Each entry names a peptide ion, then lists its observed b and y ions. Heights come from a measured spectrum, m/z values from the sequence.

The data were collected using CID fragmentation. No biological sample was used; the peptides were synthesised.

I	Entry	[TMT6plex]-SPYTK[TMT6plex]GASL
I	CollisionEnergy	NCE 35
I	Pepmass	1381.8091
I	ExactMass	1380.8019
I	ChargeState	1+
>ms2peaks
[1065.614, 100.0] [y8]
[1163.682, 47.0] [b7]
[1035.624, 35.0] [b5]
[1250.714, 30.0] [b8]
[1092.645, 21.0] [b6]
[805.498, 9.0] [y6]
[704.450, 7.0] [y5]
[577.318, 5.0] [b3]
[678.366, 5.0] [b4]
[968.561, 2.0] [y7]

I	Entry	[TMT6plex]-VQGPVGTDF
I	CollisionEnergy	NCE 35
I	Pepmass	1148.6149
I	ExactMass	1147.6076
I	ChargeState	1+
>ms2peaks
[983.536, 100.0] [b8]
[710.440, 25.0] [b5]
[457.297, 22.0] [b2]
[868.509, 15.0] [b7]
[514.319, 14.0] [b3]
[767.461, 13.0] [b6]
[820.384, 7.0] [y8]
[635.304, 5.0] [y6]
[692.325, 5.0] [y7]
[611.371, 4.0] [b4]
[329.239, 3.0] [b1]

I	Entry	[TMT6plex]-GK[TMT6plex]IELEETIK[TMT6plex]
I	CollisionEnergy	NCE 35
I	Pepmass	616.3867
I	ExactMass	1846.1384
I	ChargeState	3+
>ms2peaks
[443.792, 100.0] [b4(2+)]
[564.855, 97.4] [b6(2+)]
[629.376, 50.0] [b7(2+)]
[590.407, 47.4] [y3]
[376.276, 44.7] [y1]
[719.450, 42.1] [y4]
[489.360, 38.2] [y2]
[500.334, 32.9] [b5(2+)]
[679.900, 32.9] [b8(2+)]
[848.493, 31.6] [y5]
[961.577, 29.0] [y6]
[736.442, 18.4] [b9(2+)]
[322.728, 7.9] [b2(2+)]
[379.270, 7.9] [b3(2+)]
[886.576, 7.9] [b4]
[602.355, 5.3] [y8(2+)]
[780.984, 3.9] [y9(2+)]
[1090.619, 3.9] [y7]
[1203.703, 3.9] [y8]
[757.534, 2.6] [b3]
[999.660, 2.6] [b5]
[1128.703, 2.6] [b6]
[1257.745, 2.6] [b7]
[1358.793, 2.6] [b8]
[287.192, 1.3] [b1]
[545.813, 1.3] [y7(2+)]
[1471.877, 1.3] [b9]

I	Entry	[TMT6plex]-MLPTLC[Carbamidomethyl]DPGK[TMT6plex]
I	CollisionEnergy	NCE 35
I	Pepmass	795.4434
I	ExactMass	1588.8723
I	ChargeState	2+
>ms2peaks
[530.350, 100.0] [y3]
[1060.537, 82.0] [b7]
[1116.592, 28.0] [y8]
[474.295, 23.0] [b2]
[361.211, 13.0] [b1]
[376.276, 8.0] [y1]
[1229.676, 5.0] [y9]
[615.342, 3.0] [y9(2+)]
[785.479, 3.0] [b5]
[805.408, 3.0] [y5]
[558.800, 2.0] [y8(2+)]
[645.377, 2.0] [y4]
[672.395, 2.0] [b4]
[918.492, 2.0] [y6]
[945.510, 2.0] [b6]
[433.297, 1.0] [y2]

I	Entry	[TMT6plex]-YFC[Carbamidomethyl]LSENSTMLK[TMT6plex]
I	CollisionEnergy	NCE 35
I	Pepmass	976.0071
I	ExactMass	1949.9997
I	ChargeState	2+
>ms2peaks
[376.276, 100.0] [y1]
[1575.739, 84.0] [b11]
[1230.566, 44.0] [b8]
[706.360, 43.0] [y10(2+)]
[813.417, 42.0] [b4]
[900.449, 41.0] [b5]
[922.523, 41.0] [y6]
[1138.598, 40.0] [y8]
[721.448, 28.0] [y4]
[808.480, 28.0] [y5]
[1558.781, 27.0] [y11]
[489.360, 26.0] [y2]
[700.333, 26.0] [b3]
[1251.682, 24.0] [y9]
[393.234, 23.0] [b1]
[1411.712, 22.0] [y10]
[1462.654, 19.0] [b10]
[1029.491, 18.0] [b6]
[1051.566, 17.0] [y7]
[540.302, 15.0] [b2]
[620.400, 13.0] [y3]
[1143.534, 11.0] [b7]
[1331.614, 8.0] [b9]
[461.765, 2.0] [y6(2+)]
[569.802, 2.0] [y8(2+)]
[626.344, 2.0] [y9(2+)]
[526.286, 1.0] [y7(2+)]
[779.894, 1.0] [y11(2+)]

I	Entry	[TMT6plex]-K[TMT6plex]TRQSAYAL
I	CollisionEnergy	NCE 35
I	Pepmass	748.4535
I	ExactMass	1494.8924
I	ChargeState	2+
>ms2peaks
[682.906, 100.0] [b8(2+)]
[647.388, 66.0] [b7(2+)]
[565.856, 19.0] [b6(2+)]
[909.479, 13.0] [y8]
[587.428, 11.0] [b1]
[530.337, 10.0] [b5(2+)]
[808.431, 5.0] [y7]
[652.330, 4.0] [y6]
[844.577, 4.0] [b3]
[486.821, 3.0] [b4(2+)]
[688.476, 3.0] [b2]
[1130.705, 3.0] [b6]
[1293.768, 2.0] [b7]

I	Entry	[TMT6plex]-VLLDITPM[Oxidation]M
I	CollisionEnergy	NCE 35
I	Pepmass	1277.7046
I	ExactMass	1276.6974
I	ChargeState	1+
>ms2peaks
[884.565, 100.0] [b6]
[670.434, 57.0] [b4]
[783.518, 40.0] [b5]
[555.407, 9.0] [b3]
[442.323, 6.0] [b2]
[981.618, 2.0] [b7]
[394.146, 1.0] [y3]
[495.194, 1.0] [y4]
[949.473, 1.0] [y8]

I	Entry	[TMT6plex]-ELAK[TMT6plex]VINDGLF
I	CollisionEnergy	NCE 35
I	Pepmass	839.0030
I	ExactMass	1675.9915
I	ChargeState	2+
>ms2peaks
[671.411, 100.0] [b8(2+)]
[756.464, 20.0] [b10(2+)]
[613.897, 11.0] [b7(2+)]
[699.922, 11.0] [b9(2+)]
[556.876, 6.0] [b6(2+)]
[1112.744, 5.0] [b6]
[451.219, 4.0] [y4]
[500.334, 4.0] [b5(2+)]
[900.592, 3.0] [b4]
[999.660, 3.0] [b5]
[359.213, 2.0] [b1]
[543.334, 2.0] [b3]
[565.262, 2.0] [y5]
[1226.787, 2.0] [b7]
[472.297, 1.0] [b2]
[678.346, 1.0] [y6]
[1134.672, 1.0] [y8]
[1205.709, 1.0] [y9]
[1318.793, 1.0] [y10]

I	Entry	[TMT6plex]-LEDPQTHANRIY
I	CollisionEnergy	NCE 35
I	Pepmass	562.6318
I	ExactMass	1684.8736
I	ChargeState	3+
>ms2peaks
[550.286, 100.0] [y9(2+)]
[587.324, 70.0] [b3]
[472.297, 12.0] [b2]
[636.346, 7.0] [y5]
[387.206, 4.0] [y6(2+)]
[773.405, 4.0] [y6]
[874.453, 4.0] [y7]
[437.730, 3.0] [y7(2+)]
[525.775, 3.0] [b7(2+)]
[226.137, 2.0] [y3(2+)]
[451.266, 2.0] [y3]
[752.907, 2.0] [b11(2+)]
[812.435, 2.0] [b5]
[913.483, 2.0] [b6]
[607.799, 1.0] [y10(2+)]

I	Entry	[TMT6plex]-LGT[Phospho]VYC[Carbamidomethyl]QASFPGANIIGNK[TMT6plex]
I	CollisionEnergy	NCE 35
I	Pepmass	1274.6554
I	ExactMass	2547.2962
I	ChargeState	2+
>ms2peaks
[1112.662, 100.0] [y9]
[1346.763, 20.0] [y11]
[547.340, 18.0] [y3]
[1202.548, 15.0] [b8]
[1417.800, 15.0] [y12]
[1868.953, 13.0] [y15]
[1705.889, 12.0] [y14]
[660.424, 10.0] [y4]
[1259.731, 10.0] [y10]
[1968.021, 10.0] [y16]
[887.551, 9.0] [y6]
[1131.511, 9.0] [b7]
[843.422, 8.0] [b5]
[1436.648, 8.0] [b10]
[1545.859, 8.0] [y13]
[1015.610, 7.0] [y8]
[773.508, 5.0] [y5]
[958.588, 5.0] [y7]
[1003.452, 4.0] [b6]
[376.276, 3.0] [y1]
[1661.760, 3.0] [b13]
[400.276, 2.0] [b2]
[490.319, 2.0] [y2]
[581.290, 2.0] [b3]
[1103.532, 2.0] [y18(2+)]
[1289.580, 2.0] [b9]
[1775.802, 2.0] [b14]
[1888.887, 2.0] [b15]
[673.885, 1.0] [y11(2+)]
[680.358, 1.0] [b4]
[853.448, 1.0] [y14(2+)]
[984.514, 1.0] [y16(2+)]
[1590.723, 1.0] [b12]

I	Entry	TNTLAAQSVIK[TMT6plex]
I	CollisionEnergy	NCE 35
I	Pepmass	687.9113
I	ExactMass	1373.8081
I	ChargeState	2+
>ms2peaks
[489.360, 100.0] [y2]
[376.276, 54.0] [y1]
[675.460, 34.0] [y4]
[874.556, 28.0] [y6]
[588.428, 26.0] [y3]
[803.519, 26.0] [y5]
[886.463, 26.0] [b9]
[945.593, 21.0] [y7]
[999.547, 20.0] [b10]
[529.842, 15.0] [y8(2+)]
[580.366, 10.0] [y9(2+)]
[787.394, 10.0] [b8]
[501.267, 9.0] [b5]
[572.304, 9.0] [b6]
[637.388, 6.0] [y10(2+)]
[700.362, 6.0] [b7]
[430.230, 5.0] [b4]
[473.300, 4.0] [y7(2+)]
[1058.677, 4.0] [y8]
[317.146, 3.0] [b3]
[216.098, 2.0] [b2]
[402.263, 2.0] [y5(2+)]
[1159.725, 2.0] [y9]

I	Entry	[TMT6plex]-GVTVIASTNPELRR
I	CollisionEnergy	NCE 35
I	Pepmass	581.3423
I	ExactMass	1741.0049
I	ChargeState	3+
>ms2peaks
[784.442, 100.0] [y6]
[586.376, 76.0] [b4]
[699.460, 52.0] [b5]
[770.497, 39.0] [b6]
[222.656, 28.0] [y3(2+)]
[487.308, 27.0] [b3]
[335.703, 25.0] [y5(2+)]
[670.399, 25.0] [y5]
[386.260, 13.0] [b2]
[443.249, 13.0] [y7(2+)]
[678.883, 13.0] [y12(2+)]
[175.119, 11.0] [y1]
[392.725, 10.0] [y6(2+)]
[444.304, 10.0] [y3]
[628.359, 10.0] [y11(2+)]
[1072.620, 10.0] [b9]
[857.529, 9.0] [b7]
[1298.715, 9.0] [b11]
[522.283, 8.0] [y9(2+)]
[486.765, 7.0] [y8(2+)]
[287.192, 5.0] [b1]
[728.418, 5.0] [y13(2+)]
[958.577, 3.0] [b8]
[972.522, 3.0] [y8]
[573.347, 2.0] [y4]
[885.490, 2.0] [y7]
[1043.559, 2.0] [y9]
[331.220, 1.0] [y2]
[1411.799, 1.0] [b12]